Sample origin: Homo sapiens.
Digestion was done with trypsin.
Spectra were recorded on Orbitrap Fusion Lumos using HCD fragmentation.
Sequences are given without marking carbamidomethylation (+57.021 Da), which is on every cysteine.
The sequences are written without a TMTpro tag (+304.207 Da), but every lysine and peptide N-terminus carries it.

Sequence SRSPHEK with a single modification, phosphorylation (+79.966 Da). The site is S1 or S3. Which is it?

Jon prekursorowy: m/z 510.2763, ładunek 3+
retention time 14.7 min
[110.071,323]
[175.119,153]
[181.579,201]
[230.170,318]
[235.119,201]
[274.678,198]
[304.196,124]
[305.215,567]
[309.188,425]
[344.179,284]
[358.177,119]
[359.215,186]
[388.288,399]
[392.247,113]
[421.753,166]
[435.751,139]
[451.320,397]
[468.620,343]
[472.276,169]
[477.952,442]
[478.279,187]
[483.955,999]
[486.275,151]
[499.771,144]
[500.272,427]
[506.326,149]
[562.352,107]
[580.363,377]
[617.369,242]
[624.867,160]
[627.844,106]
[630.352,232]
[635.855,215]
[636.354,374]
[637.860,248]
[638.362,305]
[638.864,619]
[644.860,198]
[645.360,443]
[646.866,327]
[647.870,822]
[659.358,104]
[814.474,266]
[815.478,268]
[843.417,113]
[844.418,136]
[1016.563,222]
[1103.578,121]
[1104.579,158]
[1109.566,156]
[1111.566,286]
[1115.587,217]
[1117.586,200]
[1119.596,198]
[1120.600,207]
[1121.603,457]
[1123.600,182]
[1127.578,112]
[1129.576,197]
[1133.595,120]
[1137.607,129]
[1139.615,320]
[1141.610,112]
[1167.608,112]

It is on S3, making the peptide SRS[+79.9663]PHEK. There is a fit between b2 2+ at 274.678 and b1 at 392.247 and S3, and none between b2 2+ at 274.678 and b1 at 392.247 and S1.

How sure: confident
What each peak is: 110.071 Imm-H, 274.678 b2 2+, 305.215 whole tag, 309.188 b3-H3PO4 2+, 358.177 b3 2+, 359.215 y3 2+, 392.247 b1, 451.320 y1, 562.352 y2-H2O, 580.363 y2, 617.369 b3-H3PO4, 814.474 y4, 815.478 y4 iso1